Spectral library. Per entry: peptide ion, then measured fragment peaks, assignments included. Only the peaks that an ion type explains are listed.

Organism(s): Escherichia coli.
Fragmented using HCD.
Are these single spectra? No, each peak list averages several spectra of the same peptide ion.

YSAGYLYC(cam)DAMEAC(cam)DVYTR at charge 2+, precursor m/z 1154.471
136.08:1.000 <imm(Y)>,
175.12:0.167 <y1>,
193.10:0.051 <GY-CO internal>,
216.10:0.135 <SAG internal>,
221.09:0.050 <GY internal>,
223.11:0.039 <a2>,
233.09:0.168 <b2-H2O>,
251.10:0.043 <b2>,
276.06:0.038 <C(cam)D internal>,
276.17:0.175 <y2>,
292.13:0.234 <AGY internal>,
304.13:0.189 <b3-H2O>,
334.18:0.071 <GYL internal>,
351.17:0.239 <a4>,
361.15:0.266 <b4-H2O>,
379.16:0.254 <b4>,
439.23:0.319 <y3>,
514.23:0.344 <a5>,
524.21:0.079 <b5-H2O>,
538.30:0.490 <y4>,
542.22:0.194 <b5>,
627.31:0.140 <a6>,
637.30:0.174 <b6-H2O>,
653.32:0.180 <y5>,
655.31:0.037 <b6>,
813.36:0.291 <y6>,
884.39:0.490 <y7>,
995.42:0.054 <y8-H2O>,
1013.43:0.354 <y8>,
1144.47:0.316 <y9>,
1215.51:0.434 <y10>,
1330.53:0.298 <y11>,
1490.56:0.553 <y12>,
1653.64:0.402 <y13>,
1655.62:0.155 <b14>,
1766.70:0.153 <y14>
How sure: firm, 99%